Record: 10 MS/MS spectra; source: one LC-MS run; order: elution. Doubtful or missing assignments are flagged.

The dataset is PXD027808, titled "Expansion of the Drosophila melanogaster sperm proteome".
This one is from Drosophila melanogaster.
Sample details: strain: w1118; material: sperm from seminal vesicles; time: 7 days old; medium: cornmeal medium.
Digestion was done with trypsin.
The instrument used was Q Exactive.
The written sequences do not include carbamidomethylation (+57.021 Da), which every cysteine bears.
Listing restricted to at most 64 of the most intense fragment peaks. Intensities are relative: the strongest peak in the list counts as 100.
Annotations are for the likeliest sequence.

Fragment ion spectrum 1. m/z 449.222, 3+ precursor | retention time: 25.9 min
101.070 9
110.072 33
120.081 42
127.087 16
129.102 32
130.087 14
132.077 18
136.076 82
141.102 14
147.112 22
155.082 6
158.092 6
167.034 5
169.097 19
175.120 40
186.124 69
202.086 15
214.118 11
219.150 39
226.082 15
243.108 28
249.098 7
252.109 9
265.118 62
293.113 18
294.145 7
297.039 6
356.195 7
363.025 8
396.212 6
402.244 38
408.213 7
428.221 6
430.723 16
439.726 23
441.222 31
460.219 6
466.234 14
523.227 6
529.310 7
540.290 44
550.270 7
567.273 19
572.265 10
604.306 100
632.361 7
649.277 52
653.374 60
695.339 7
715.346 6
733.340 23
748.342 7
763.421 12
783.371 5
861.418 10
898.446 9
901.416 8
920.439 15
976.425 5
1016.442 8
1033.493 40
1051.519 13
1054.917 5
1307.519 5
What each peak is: 147.112 [y1], 294.145 [y2], 466.234 [y4], 695.339 [y6], 460.219 [y8(2+)], 214.118 [b2], 129.102 [y1-H2O], 130.087 [y1-NH3], 901.416 [y8-H2O], 428.221 [y8-CH4SO(2+)], 1016.442 [y9-NH3], 186.124 [a2], 101.070 [immonium Q], 110.072 [immonium H]
Leading candidate: NVVNHSTQTAM(+15.99)K (0.98)
Formula: C54H92N18O20S; Theoretical neutral mass: 1344.6456 Da; Cleavages seen: 6 of 11; Residues whose order the peaks leave open: N1-V2, V3-N4, H5-S6, T7-Q8, T9-A10
Likely also present: NQLVHER/2 at m/z 448.24, with 175.120 [y1], 243.108 [b2], 356.195 [b3], 441.222 [y3], 540.290 [y4], 653.374 [y5]

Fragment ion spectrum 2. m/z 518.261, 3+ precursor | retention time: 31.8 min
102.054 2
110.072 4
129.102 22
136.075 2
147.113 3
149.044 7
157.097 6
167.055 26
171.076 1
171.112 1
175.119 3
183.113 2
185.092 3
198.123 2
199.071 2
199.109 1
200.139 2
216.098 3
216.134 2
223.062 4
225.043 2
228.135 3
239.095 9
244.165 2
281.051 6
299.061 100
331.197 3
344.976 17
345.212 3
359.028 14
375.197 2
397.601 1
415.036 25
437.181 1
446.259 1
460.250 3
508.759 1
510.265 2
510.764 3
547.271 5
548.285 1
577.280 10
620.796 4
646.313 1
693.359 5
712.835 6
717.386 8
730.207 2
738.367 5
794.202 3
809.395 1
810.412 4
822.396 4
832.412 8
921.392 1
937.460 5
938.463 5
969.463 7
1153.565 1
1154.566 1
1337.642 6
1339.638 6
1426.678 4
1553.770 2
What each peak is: 175.119 [y1], 460.250 [y4], 717.386 [y7], 832.412 [y8], 969.463 [y9], 1153.565 [y11], 577.280 [y11(2+)], 620.796 [y12(2+)], 1337.642 [y13], 712.835 [y14(2+)], 216.134 [b2], 157.097 [b3(2+)], 547.271 [b11(2+)], 198.123 [b2-H2O], 199.109 [b2-NH3], 110.072 [immonium H], 1154.566 [y11 iso1]
Leading candidate: KSPSPSHDGISPSTR (0.99)
Formula: C64H105N21O24; Theoretical neutral mass: 1551.7641 Da; Cleavages seen: 9 of 14; Organism: Drosophila melanogaster; Residues whose order the peaks leave open: P5-S6, G9-S11, P12-T14
Likely also present: VGAAYETPTK/2 at m/z 518.77, with 147.113 [y1], 228.135 [b3], 345.212 [y3], 446.259 [y4], 738.367 [y6], 937.460 [y9]

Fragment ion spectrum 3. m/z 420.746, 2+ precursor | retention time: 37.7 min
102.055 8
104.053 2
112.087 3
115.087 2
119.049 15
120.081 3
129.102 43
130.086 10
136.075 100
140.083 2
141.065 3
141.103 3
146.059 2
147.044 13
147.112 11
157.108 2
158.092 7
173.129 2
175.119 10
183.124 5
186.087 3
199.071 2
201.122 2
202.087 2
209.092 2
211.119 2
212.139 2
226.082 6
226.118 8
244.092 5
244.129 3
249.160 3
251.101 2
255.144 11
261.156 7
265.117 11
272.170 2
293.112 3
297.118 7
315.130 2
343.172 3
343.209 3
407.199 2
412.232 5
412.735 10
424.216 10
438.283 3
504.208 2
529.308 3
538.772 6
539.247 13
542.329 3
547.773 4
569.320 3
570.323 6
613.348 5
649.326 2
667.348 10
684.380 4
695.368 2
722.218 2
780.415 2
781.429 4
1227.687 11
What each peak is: 175.119 [y1], 272.170 [y2], 613.348 [y5], 684.380 [y6], 438.283 [b4], 569.320 [b5], 157.108 [y1-H2O], 158.092 [y1-NH3], 255.144 [y2-NH3], 667.348 [y6-NH3], 211.119 [b2-NH3], 412.232 [precursor-NH3(2+)], 104.053 [immonium M], 112.087 [immonium R-NH3]
Leading candidate: RAPIMPR (0.90)
Formula: C36H65N13O8S; Theoretical neutral mass: 839.4800 Da; Cleavages seen: 5 of 6; Organism: Drosophila melanogaster; Residues whose order the peaks leave open: P3-I4

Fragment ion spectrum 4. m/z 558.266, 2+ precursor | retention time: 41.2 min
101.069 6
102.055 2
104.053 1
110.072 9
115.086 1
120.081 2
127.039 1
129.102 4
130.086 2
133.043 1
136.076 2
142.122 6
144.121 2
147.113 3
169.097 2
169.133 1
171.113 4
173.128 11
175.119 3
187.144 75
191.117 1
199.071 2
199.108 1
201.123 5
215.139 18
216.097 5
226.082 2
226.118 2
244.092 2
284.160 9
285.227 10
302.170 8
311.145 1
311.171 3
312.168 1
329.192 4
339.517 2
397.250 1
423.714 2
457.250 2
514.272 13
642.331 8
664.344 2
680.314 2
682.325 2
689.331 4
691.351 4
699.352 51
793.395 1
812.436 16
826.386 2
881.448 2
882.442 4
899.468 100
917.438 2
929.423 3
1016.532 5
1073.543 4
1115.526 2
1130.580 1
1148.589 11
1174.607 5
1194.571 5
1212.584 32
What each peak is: 175.119 [y1], 689.331 [y5], 826.386 [y6], 191.117 [a2], 1115.526 [precursor], 110.072 [immonium H], 120.081 [immonium F], 136.076 [immonium Y]
Leading candidate: AFAHSYYTR (0.90)
Formula: C52H70N14O14; Theoretical neutral mass: 1114.5196 Da; Cleavages seen: 3 of 8; Residues whose order the peaks leave open: A1-A3, S5-T8
Likely also present: TISLGQGQGPR/2 at m/z 557.30, with 215.139 [b2], 302.170 [b3], 329.192 [y3], 457.250 [y4], 514.272 [y5], 642.331 [y6], 699.352 [y7], 812.436 [y8], 899.468 [y9]

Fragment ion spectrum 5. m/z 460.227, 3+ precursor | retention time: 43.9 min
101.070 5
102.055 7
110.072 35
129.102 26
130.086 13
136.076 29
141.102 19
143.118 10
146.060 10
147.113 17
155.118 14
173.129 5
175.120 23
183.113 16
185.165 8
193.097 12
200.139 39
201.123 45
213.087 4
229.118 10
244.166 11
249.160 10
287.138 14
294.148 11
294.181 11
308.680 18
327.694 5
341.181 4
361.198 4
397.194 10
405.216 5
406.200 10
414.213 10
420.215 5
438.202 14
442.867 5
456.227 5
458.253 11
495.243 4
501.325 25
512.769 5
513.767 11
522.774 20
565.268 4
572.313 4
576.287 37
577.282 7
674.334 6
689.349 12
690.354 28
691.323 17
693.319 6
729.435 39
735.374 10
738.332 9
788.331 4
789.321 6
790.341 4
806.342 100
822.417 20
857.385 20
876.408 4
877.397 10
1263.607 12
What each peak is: 147.113 [y1], 294.148 [y2], 738.332 [y6], 438.202 [y7(2+)], 129.102 [y1-H2O], 130.086 [y1-NH3], 674.334 [y6-CH4SO], 857.385 [y7-H2O], 406.200 [y7-CH4SO(2+)], 200.139 [a2], 414.213 [internal YIH], 102.055 [immonium E], 110.072 [immonium H], 136.076 [immonium Y]
Leading candidate: NIYIHTVDEM(+15.99)K (0.90)
Formula: C60H95N15O20S; Theoretical neutral mass: 1377.6599 Da; Cleavages seen: 4 of 10; Organism: Drosophila melanogaster; Residues whose order the peaks leave open: N1-I4, T6-E9

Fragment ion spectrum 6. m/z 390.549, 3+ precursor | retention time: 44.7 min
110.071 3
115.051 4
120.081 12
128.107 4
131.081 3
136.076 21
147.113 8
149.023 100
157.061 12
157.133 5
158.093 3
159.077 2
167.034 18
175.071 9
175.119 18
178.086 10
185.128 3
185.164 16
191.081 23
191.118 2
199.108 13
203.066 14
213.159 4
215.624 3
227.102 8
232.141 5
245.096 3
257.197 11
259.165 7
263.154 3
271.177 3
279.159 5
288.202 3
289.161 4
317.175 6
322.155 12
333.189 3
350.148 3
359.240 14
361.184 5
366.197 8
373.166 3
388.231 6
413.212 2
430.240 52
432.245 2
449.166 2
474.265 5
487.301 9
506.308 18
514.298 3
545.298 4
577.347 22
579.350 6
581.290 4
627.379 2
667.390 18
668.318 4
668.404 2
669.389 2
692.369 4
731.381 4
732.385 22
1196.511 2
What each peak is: 175.119 [y1], 289.161 [y2], 388.231 [y3], 487.301 [y4], 731.381 [y6], 366.197 [y6(2+)], 213.159 [b2], 158.093 [y1-NH3], 667.390 [y6-CH4SO], 185.164 [a2]
Leading candidate: IVPEPM(+15.99)VVNR (0.90)
Formula: C51H88N14O15S; Theoretical neutral mass: 1168.6274 Da; Cleavages seen: 6 of 9; Residues whose order the peaks leave open: I1-V2, P3-E4, P5-M6

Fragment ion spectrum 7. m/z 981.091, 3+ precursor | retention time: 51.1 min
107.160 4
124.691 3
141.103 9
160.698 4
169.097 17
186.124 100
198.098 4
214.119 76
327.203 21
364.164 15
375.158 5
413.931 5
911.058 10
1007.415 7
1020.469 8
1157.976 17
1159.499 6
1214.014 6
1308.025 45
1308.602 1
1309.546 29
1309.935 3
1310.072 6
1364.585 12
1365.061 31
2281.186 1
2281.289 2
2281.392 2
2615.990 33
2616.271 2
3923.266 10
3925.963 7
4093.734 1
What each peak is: 364.164 [y3], 1007.415 [y9], 1020.469 [y18(2+)], 1157.976 [y20(2+)], 1308.025 [y23(2+)], 1364.585 [y24(2+)], 214.119 [b2], 327.203 [b3], 1159.499 [y11-H2O], 1309.546 [b24-NH3(2+)], 186.124 [a2]
Leading candidate: NVIGDQCDQCRPGTYGLSAQNQDGCK (0.60)

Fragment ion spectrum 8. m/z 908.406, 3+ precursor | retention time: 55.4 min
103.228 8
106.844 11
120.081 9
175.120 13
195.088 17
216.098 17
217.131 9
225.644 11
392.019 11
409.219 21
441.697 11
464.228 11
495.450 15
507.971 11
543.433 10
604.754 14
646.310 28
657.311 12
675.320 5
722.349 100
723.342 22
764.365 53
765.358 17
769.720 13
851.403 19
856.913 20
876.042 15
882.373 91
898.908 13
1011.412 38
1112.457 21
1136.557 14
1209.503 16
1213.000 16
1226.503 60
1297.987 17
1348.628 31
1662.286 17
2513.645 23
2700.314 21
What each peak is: 175.120 [y1], 409.219 [y3], 722.349 [y6], 882.373 [y7], 441.697 [y7(2+)], 1011.412 [y8], 1112.457 [y9], 1226.503 [y10], 195.088 [b2], 764.365 [b9], 851.403 [b10], 1209.503 [y10-NH3], 604.754 [y10-H2O(2+)], 675.320 [b8-H2O], 216.098 [internal NT], 120.081 [immonium F]
Leading candidate: HGSPGGSLASTGGSSSGINTECPTDSFR (0.90)
Formula: C109H171N35O45S; Theoretical neutral mass: 2722.1889 Da; Cleavages seen: 10 of 27; Residues whose order the peaks leave open: H1-G2, S3-A9, T11-I18, P23-D25, S26-F27

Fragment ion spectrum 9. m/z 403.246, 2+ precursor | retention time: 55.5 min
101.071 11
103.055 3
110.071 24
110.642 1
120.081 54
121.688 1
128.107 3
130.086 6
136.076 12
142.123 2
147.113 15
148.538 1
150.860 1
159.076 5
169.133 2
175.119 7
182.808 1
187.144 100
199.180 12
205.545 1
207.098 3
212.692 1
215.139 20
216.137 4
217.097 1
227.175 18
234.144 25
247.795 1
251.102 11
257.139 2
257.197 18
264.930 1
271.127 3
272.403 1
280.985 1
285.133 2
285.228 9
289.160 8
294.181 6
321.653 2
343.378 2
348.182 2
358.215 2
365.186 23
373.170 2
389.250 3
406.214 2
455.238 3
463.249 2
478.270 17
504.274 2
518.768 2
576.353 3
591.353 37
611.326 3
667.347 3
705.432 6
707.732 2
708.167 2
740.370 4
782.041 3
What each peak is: 147.113 [y1], 234.144 [y2], 365.186 [y3], 478.270 [y4], 591.353 [y5], 215.139 [b2], 130.086 [y1-NH3], 216.137 [y2-H2O], 187.144 [a2], 199.180 [internal LL-CO], 227.175 [internal LL], 358.215 [internal LLM]
Leading candidate: TLLLMSK (0.98)
Formula: C36H68N8O10S; Theoretical neutral mass: 804.4779 Da; Cleavages seen: 5 of 6; Organism: Drosophila melanogaster; Residues whose order the peaks leave open: T1-L2

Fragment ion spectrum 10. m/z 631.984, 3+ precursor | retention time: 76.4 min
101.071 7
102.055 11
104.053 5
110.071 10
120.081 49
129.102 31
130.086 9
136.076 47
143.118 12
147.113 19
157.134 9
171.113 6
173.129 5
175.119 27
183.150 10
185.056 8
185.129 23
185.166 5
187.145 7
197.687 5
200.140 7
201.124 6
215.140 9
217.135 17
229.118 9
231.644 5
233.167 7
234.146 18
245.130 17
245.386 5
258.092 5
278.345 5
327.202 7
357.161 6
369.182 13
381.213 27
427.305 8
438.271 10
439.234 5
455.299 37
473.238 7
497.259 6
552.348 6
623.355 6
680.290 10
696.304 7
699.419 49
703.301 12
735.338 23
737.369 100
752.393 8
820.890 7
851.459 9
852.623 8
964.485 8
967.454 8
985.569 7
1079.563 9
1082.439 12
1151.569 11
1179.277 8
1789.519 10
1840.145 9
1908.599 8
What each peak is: 147.113 [y1], 234.146 [y2], 381.213 [y3], 737.369 [y6], 369.182 [y6(2+)], 1082.439 [y9], 455.299 [b4], 552.348 [b5], 699.419 [b6], 129.102 [y1-H2O], 130.086 [y1-NH3], 231.644 [y4-H2O(2+)], 438.271 [b4-NH3], 427.305 [a4], 201.124 [internal LD-CO], 217.135 [internal PF-CO], 229.118 [internal LD], 245.130 [internal PF], 258.092 [internal PC], 327.202 [internal NLV], 357.161 [internal PCV], 473.238 [internal PFLD], 120.081 [immonium F]
Leading candidate: KNLVPFLDDDPCVFSK (0.99)
Formula: C86H132N20O26S; Theoretical neutral mass: 1892.9342 Da; Cleavages seen: 8 of 15; Residues whose order the peaks leave open: K1-V4, P11-V13